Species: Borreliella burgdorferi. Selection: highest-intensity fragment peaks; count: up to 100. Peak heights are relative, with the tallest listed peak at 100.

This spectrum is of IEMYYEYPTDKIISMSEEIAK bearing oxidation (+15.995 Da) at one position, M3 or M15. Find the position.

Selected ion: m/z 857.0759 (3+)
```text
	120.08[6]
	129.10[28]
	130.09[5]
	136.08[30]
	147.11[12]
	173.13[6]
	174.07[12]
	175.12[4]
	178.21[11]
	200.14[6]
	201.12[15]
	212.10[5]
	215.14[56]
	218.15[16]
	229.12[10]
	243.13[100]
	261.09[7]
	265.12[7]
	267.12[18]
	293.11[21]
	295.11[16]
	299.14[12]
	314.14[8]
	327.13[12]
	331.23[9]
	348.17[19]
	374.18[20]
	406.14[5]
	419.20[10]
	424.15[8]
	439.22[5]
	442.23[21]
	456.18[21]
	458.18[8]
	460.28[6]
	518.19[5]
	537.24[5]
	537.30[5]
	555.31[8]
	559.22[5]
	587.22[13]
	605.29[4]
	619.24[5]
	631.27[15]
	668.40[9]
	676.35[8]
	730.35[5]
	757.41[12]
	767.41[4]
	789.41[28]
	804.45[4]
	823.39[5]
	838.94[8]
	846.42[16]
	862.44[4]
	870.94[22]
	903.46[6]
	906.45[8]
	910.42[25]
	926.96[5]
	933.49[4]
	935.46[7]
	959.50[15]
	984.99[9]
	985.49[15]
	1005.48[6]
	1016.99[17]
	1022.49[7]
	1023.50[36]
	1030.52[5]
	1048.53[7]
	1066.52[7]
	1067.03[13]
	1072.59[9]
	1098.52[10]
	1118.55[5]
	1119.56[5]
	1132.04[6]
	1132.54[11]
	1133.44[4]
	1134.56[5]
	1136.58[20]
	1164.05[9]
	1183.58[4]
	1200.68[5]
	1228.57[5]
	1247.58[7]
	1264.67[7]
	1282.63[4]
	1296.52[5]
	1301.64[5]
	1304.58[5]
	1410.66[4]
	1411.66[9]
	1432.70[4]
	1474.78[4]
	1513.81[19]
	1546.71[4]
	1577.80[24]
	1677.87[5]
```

It is M15, and not M3, that fits y(8) at 910.42, y(9) at 1023.50 and y(14) at 1577.80. The modification is placed on M15, which gives IEMYYEYPTDKIISM(ox)SEEIAK.

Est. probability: 0.99
Peak identities: [(147.11, "y(1)"), (218.15, "y(2)"), (331.23, "y(3)"), (460.28, "y(4)"), (676.35, "y(6)"), (823.39, "y(7)"), (910.42, "y(8)"), (1023.50, "y(9)"), (1136.58, "y(10)"), (1264.67, "y(11)"), (1577.80, "y(14)"), (789.41, "y(14)++"), (870.94, "y(15)++"), (935.46, "y(16)++"), (1016.99, "y(17)++"), (1098.52, "y(18)++"), (1164.05, "y(19)++"), (1228.57, "y(20)++"), (243.13, "b(2)"), (374.18, "b(3)"), (537.24, "b(4)"), (1546.71, "b(12)"), (129.10, "y(1)-H2O"), (130.09, "y(1)-NH3"), (200.14, "y(2)-H2O"), (201.12, "y(2)-NH3"), (846.42, "y(8)-CH4SO"), (959.50, "y(9)-CH4SO"), (1005.48, "y(9)-H2O"), (1072.59, "y(10)-CH4SO"), (1119.56, "y(10)-NH3"), (1200.68, "y(11)-CH4SO"), (1513.81, "y(14)-CH4SO"), (757.41, "y(14)-CH4SO++"), (838.94, "y(15)-CH4SO++"), (903.46, "y(16)-CH4SO++"), (926.96, "y(16)-NH3++"), (984.99, "y(17)-CH4SO++"), (1066.52, "y(18)-CH4SO++"), (1132.04, "y(19)-CH4SO++"), (215.14, "a(2)"), (261.09, "internal EM"), (265.12, "internal YE-CO"), (267.12, "internal MY-CO"), (293.11, "internal YE"), (295.11, "internal MY"), (299.14, "internal YY-CO"), (314.14, "internal PTD"), (327.13, "internal YY"), (406.14, "internal EMY-H2O"), (424.15, "internal EMY"), (442.23, "internal PTDK"), (456.18, "internal YYE"), (458.18, "internal MYY"), (555.31, "internal PTDKI"), (587.22, "internal EMYY"), (619.24, "internal YYEY"), (668.40, "internal PTDKII"), (136.08, "immonium Y"), (985.49, "y(17)-CH4SO++ iso1"), (1067.03, "y(18)-CH4SO++ iso1"), (1132.54, "y(19)-CH4SO++ iso1")]